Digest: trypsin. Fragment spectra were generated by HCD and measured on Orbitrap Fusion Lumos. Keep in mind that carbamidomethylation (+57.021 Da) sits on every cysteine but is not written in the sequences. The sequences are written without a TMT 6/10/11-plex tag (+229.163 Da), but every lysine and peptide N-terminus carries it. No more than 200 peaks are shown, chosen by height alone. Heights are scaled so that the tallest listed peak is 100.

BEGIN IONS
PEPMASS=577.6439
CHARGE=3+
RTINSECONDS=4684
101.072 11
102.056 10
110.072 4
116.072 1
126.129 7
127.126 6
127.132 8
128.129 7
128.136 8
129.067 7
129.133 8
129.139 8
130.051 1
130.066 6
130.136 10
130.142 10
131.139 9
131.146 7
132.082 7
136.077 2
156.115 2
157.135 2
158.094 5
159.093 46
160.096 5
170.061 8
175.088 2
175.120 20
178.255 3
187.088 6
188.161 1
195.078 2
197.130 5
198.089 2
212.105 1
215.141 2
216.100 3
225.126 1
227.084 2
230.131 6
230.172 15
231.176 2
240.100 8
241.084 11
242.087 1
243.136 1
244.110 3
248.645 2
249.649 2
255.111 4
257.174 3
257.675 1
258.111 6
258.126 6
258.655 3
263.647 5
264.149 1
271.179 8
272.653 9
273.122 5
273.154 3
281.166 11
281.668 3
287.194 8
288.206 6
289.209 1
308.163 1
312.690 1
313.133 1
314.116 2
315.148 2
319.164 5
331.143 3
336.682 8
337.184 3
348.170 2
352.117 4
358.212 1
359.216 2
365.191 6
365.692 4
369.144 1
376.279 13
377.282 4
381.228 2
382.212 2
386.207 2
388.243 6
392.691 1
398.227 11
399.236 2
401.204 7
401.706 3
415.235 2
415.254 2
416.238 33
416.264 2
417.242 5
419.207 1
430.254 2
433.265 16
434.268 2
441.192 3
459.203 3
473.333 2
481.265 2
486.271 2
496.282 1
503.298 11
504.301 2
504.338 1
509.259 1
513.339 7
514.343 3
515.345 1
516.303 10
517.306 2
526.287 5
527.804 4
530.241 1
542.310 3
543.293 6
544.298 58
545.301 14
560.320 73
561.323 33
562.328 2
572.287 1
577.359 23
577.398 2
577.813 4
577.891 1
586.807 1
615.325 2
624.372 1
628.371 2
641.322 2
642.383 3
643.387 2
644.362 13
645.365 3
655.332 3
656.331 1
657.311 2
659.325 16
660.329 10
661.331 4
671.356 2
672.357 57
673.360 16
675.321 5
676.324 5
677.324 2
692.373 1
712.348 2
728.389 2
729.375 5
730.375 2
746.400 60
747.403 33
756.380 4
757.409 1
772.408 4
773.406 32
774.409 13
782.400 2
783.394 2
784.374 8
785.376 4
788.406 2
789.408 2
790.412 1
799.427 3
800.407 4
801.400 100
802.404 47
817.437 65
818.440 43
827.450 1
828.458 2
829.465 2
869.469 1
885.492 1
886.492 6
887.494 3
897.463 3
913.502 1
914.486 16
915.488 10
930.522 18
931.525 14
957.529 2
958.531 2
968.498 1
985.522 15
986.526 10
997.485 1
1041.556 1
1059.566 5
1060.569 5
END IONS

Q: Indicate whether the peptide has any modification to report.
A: No, none.

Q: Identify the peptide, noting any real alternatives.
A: GEQQEIAWGSQIR [0.99]

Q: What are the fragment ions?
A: 101.072 imm(Q) | 102.056 imm(E) | 126.129 tag reporter | 127.126 tag reporter | 127.132 tag reporter | 128.129 tag reporter | 128.136 tag reporter | 129.133 tag reporter | 129.139 tag reporter | 130.136 tag reporter | 130.142 tag reporter | 131.139 tag reporter | 131.146 tag reporter | 158.094 y1-NH3 | 159.093 imm(W) | 160.096 imm(W) 13C | 175.120 y1 | 198.089 internal SQ-H2O | 215.141 internal EI-CO | 216.100 internal SQ | 225.126 internal EI-H2O | 230.131 internal AW-CO | 230.172 cleaved tag | 231.176 cleaved tag 13C | 240.100 internal EQ-H2O | 243.136 internal EI | 244.110 internal WG | 255.111 internal GSQ-H2O | 258.111 internal EQ | 258.126 internal AW | 271.179 y2-NH3 | 273.122 internal GSQ | 287.194 b1 | 288.206 y2 | 289.209 y2 13C | 313.133 internal WGS-H2O | 315.148 internal AWG | 331.143 internal WGS | 365.191 y6-NH3++ | 365.692 y6-NH3++ 13C | 386.207 internal GSQI | 388.243 a2 | 398.227 b2-H2O | 399.236 y3-NH3 | 416.238 b2 | 416.264 y3 | 417.242 b2 13C | 459.203 internal WGSQ | 486.271 y4-NH3 | 503.298 y4 | 504.301 y4 13C | 516.303 a3 | 517.306 a3 13C | 526.287 b3-H2O | 542.310 y5-H2O | 543.293 y5-NH3 | 544.298 b3 | 545.301 b3 13C | 560.320 y5 | 561.323 y5 13C | 562.328 y5 13C2 | 644.362 a4 | 645.365 a4 13C | 655.332 b4-NH3 | 656.331 b4-NH3 13C | 672.357 b4 | 673.360 b4 13C | 728.389 y6-H2O | 729.375 y6-NH3 | 730.375 y6-NH3 13C | 746.400 y6 | 747.403 y6 13C | 773.406 a5 | 774.409 a5 13C | 783.394 b5-H2O | 784.374 b5-NH3 | 785.376 b5-NH3 13C | 799.427 y7-H2O | 800.407 y7-NH3 | 801.400 b5 | 802.404 b5 13C | 817.437 y7 | 818.440 y7 13C | 886.492 a6 | 887.494 a6 13C | 897.463 b6-NH3 | 913.502 y8-NH3 | 914.486 b6 | 915.488 b6 13C | 930.522 y8 | 931.525 y8 13C | 957.529 a7 | 958.531 a7 13C | 968.498 b7-NH3 | 985.522 b7 | 986.526 b7 13C | 1041.556 y9-H2O | 1059.566 y9 | 1060.569 y9 13C

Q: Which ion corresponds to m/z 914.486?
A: The signal at m/z 914.486 corresponds to b6, namely the first 6 residues (GEQQEI), charge 1+.

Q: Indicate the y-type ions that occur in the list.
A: y1, y2, y3, y4, y5, y6, y7, y8 and y9.